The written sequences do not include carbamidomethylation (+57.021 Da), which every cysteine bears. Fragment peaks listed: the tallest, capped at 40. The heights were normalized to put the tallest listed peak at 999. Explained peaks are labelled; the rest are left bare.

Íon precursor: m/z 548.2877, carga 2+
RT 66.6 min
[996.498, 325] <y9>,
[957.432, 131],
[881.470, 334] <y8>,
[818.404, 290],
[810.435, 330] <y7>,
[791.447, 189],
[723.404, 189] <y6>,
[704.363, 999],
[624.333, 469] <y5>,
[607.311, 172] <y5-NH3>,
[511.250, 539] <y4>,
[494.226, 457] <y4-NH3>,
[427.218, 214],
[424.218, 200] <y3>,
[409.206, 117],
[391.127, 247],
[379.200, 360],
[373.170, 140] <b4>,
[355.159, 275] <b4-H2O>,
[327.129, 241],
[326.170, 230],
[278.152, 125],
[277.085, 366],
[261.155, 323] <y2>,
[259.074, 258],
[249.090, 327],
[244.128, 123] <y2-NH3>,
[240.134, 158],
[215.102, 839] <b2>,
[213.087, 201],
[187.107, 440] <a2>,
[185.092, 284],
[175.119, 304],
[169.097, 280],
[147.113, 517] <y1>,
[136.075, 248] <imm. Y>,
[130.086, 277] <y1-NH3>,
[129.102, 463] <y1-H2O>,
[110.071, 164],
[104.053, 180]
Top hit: VDASVLSYNK (prob. 99%)
Formula: C48H78N12O17
Theoretical neutral mass: 1094.5608 Da
Precursor error: +0.1 ppm
Share of listed intensity explained: 54%
Neutral mass: 1094.561 Da
Order not fixed by the main ion series: none

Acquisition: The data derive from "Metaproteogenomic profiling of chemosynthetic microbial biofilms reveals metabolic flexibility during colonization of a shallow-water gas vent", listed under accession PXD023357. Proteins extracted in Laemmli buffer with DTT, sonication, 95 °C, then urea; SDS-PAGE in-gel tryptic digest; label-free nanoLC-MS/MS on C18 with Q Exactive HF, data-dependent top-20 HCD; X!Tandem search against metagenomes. Conditions of this sample: organism: microbial mat metagenome (Epsilon- and Gammaproteobacteria); material: filamentous microbial biofilm; setting: shallow-water marine gas vent, about 3 m depth; extract: total protein, Laemmli buffer and urea, in-gel trypsin digest; method: label-free nanoLC-MS/MS, C18, Q Exactive HF, data-dependent acquisition. Protein digestion was performed with trypsin.